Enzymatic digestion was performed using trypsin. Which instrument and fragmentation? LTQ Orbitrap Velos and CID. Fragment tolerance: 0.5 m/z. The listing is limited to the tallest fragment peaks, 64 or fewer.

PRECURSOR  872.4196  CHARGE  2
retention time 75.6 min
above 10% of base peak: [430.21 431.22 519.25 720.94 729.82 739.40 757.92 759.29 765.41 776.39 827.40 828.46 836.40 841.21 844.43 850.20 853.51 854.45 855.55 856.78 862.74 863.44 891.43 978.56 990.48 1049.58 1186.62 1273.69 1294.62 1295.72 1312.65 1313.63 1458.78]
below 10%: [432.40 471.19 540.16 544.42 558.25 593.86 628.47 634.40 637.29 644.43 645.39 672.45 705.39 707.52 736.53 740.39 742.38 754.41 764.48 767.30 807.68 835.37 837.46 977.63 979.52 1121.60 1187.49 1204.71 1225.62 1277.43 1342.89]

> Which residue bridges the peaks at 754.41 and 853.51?
The peaks are 99.10 apart, matching valine (V) with residue mass 99.07.

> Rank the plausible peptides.
1. WVGQSPVVDAADGTWR	near certain

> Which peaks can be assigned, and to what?
y4 = 519.25; y5 = 634.40; y6 = 705.39; y7 = 776.39; y8 = 891.43; y9 = 990.48; y11 = 1186.62; y11^2+ = 593.86; y12 = 1273.69; y14 = 1458.78; y14^2+ = 729.82; b4 = 471.19; b5 = 558.25; b7 = 754.41; b8 = 853.51; b12 = 1225.62; y7-NH3 = 759.29; y12-H2O^2+ = 628.47; b5-H2O = 540.16; b7-H2O = 736.53; b8-NH3 = 836.40; precursor-H2O^2+ = 863.44; y11 isotope = 1187.49